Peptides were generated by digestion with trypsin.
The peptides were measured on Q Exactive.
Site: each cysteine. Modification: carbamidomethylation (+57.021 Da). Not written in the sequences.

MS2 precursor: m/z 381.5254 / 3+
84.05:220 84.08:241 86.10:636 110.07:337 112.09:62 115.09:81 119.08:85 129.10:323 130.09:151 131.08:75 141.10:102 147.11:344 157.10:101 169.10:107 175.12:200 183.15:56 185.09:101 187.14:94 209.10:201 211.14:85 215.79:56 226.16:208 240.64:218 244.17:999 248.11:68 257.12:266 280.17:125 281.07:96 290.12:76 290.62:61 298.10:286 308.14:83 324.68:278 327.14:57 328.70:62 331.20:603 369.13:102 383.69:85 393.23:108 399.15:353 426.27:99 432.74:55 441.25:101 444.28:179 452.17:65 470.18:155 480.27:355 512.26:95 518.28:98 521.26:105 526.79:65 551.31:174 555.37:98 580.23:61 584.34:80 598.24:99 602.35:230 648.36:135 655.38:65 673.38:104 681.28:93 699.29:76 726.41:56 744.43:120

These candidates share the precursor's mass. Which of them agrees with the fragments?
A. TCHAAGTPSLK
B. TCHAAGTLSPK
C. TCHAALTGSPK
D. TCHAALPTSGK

It's B: TCHAAGTLSPK.

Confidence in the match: 0.99
Peak assignments:
y1 147.11
y2 244.17
y3 331.20
y4 444.28
y6 602.35
y7 673.38
y8 744.43
y9^2 441.25
y10^2 521.26
b3 399.15
b4 470.18
b6 598.24
b7 699.29
y1-18 129.10
y1-17 130.09
y2-18 226.16
y3-18^2 157.10
y4-18 426.27
y6-18 584.34
y7-18 655.38
y8-18 726.41
y10-18^2 512.26
b4-18 452.17
b6-18 580.23
b6-18^2 290.62
b7-18 681.28
int. SP 185.09
int. HA 209.10
int. CH 298.10
int. CHA 369.13
imm K-17 84.08
imm L/I 86.10
imm H 110.07